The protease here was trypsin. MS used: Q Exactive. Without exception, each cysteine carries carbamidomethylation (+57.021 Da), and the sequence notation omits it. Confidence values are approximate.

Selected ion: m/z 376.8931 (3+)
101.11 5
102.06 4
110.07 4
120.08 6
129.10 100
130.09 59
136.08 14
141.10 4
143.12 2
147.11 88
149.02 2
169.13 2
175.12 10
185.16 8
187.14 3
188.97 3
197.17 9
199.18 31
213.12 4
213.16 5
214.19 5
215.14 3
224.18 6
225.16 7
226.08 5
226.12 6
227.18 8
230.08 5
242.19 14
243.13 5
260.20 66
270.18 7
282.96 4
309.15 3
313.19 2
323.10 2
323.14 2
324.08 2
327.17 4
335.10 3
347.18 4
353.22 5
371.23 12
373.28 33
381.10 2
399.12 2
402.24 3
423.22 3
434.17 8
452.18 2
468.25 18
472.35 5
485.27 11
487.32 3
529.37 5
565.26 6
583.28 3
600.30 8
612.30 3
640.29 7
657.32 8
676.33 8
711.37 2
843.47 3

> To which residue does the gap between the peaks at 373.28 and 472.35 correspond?
It works out to 99.07, which fits valine (V) (residue mass 99.07).

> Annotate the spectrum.
147.11: y1 +K, 260.20: y2 +L, 373.28: y3 +I, 187.14: y3++, 472.35: y4 +V, 529.37: y5 +G, 242.19: b2 +KL, 371.23: b3 +E, 485.27: b4 +N, 600.30: b5 +D, 657.32: b6 +G, 129.10: y1-H2O, 130.09: y1-NH3, 224.18: b2-H2O, 225.16: b2-NH3, 353.22: b3-H2O, 468.25: b4-NH3, 640.29: b6-NH3, 101.11: a1, 214.19: a2, 185.16: internal-VI-CO, 199.18: internal-IL-CO, 213.16: internal-VI, 215.14: internal-LE-CO, 227.18: internal-IL, 230.08: internal-ND, 243.13: internal-LE, 270.18: internal-GVI, 102.06: E immonium

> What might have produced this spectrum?
KLENDGVILK [0.99]

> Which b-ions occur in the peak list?
b2, b3, b4, b5 and b6.

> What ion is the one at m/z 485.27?
The peak at m/z 485.27 belongs to b4, i.e. the first 4 residues (KLEN), charge 1+.

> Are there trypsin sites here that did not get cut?
Missed cleavage count: 1; located after K1.

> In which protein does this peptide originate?
Lrp/AsnC family transcriptional regulator (FUT82_14695, A0AAE6IW75, Treponema phagedenis), residues 39 to 48 (not unique: other genes encoding it, 1).